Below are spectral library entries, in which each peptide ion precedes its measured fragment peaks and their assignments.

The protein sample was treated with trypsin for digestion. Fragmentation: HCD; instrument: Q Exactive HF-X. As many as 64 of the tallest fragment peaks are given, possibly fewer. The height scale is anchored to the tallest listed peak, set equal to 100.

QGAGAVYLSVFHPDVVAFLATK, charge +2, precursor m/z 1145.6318
1137.128: 100 "prec-NH3++"
1060.617: 47 "y10"
1138.103: 45
467.230: 41 "b6-NH3"
368.161: 35 "b5-NH3"
360.233: 32
247.147: 28 "int. VF"
630.294: 26 "b7-NH3"
1344.751: 26 "y12"
1136.650: 25
319.201: 24 "y3"
1197.681: 23 "y11"
1530.851: 22 "y14"
300.933: 22
439.236: 18
248.163: 15 "y2"
432.284: 14 "y4"
650.399: 14 "y6"
129.104: 13 "y1-H2O"
484.258: 13 "b6"
743.379: 13 "b8-NH3"
1807.001: 12 "y16"
1230.629: 12 "b12"
1643.935: 11 "y15"
297.124: 11 "b4-NH3"
147.114: 11 "y1"
629.326: 11
1644.918: 11
120.082: 11 "imm(F)"
1556.827: 10
356.197: 10
1555.843: 10
579.362: 10 "y5"
778.917: 9
385.189: 9 "b5"
257.128: 9 "b3"
340.166: 9
778.414: 9
1213.630: 8 "b12-NH3"
904.501: 8 "y16++ isotope"
1443.801: 8 "y13"
260.201: 8
847.452: 8 "b17-H2O++"
904.002: 7 "y16++"
1092.658: 7
953.537: 7 "y17++"
130.088: 7 "y1-NH3"
928.502: 7 "b10-H2O"
1491.836: 7
1554.815: 7
1128.123: 6
647.323: 6 "b7"
729.441: 6
766.416: 6
200.142: 6
228.137: 6 "int. GAV"
856.461: 6 "b17++"
328.202: 6
219.152: 6 "int. VF-CO"
930.492: 6
1532.875: 6
185.168: 6
1212.635: 6 "b12-H2O"
375.140: 6
Estimated confidence: 99%

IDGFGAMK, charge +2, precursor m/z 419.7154
725.338: 100 "y7"
610.309: 72 "y6"
201.126: 32 "a2"
129.104: 28 "y1-H2O"
278.157: 25 "y2"
229.121: 24 "b2"
147.115: 23 "y1"
406.217: 21 "y4"
183.115: 16
120.082: 14 "imm(F)"
707.327: 14 "y7-H2O"
130.088: 13 "y1-NH3"
659.426: 12
448.187: 10
175.121: 10
136.064: 10
110.073: 9
333.160: 9 "int. GFGA"
401.229: 9
115.088: 7
349.195: 7 "y3"
509.313: 7
553.286: 7 "y5"
388.204: 6 "y4-H2O"
143.084: 6
262.120: 6 "int. GFG"
572.395: 5
157.136: 5
772.510: 5
143.120: 4
579.334: 4
187.147: 4
430.179: 4
185.167: 4
286.142: 4 "b3"
305.166: 4
260.147: 4 "y2-H2O"
104.055: 4 "imm(M)"
136.077: 4
260.200: 4
169.136: 3
579.232: 3
167.084: 3
228.102: 3
377.152: 3 "int. DGFG"
173.131: 3
464.204: 3
197.131: 3
371.236: 3
389.247: 3
102.057: 3
502.330: 3
174.090: 3
233.135: 3
221.131: 3
387.209: 3
157.099: 3
258.149: 3 "a3"
215.142: 3
226.158: 3
226.122: 3
436.205: 3
205.100: 2 "int. GF"
623.337: 2
Estimated confidence: 99%